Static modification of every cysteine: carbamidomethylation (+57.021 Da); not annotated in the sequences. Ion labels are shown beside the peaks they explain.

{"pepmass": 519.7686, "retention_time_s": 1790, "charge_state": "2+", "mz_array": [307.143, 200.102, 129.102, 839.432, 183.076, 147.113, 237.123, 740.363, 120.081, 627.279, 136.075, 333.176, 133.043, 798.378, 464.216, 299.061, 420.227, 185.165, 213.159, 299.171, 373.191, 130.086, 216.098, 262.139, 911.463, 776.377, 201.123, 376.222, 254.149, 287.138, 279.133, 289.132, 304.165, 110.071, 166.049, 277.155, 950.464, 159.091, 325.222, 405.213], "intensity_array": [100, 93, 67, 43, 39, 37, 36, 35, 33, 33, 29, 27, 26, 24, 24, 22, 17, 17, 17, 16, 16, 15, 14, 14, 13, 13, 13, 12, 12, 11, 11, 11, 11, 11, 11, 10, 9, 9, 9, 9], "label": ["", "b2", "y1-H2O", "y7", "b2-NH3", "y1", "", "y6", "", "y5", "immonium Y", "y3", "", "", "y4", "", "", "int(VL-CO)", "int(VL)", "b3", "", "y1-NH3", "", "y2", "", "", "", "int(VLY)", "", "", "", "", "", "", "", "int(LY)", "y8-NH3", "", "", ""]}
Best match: AQVLYMADK (99%)
Elemental formula: C46H75N11O14S
Monoisotopic mass: 1037.5216 Da
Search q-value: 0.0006
From protein: CD109 antigen (LOC116299474, A0A6P8I7L3)
Observed mass: 1037.523 Da
Order taken from the database: A1-Q2

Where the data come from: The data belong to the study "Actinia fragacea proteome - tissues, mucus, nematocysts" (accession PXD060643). The sample comes from Actinia fragacea. Experimental condition: extract: SDT buffer protein extract, trypsin digest. Proteolysis: trypsin. Recorded on Q Exactive HF.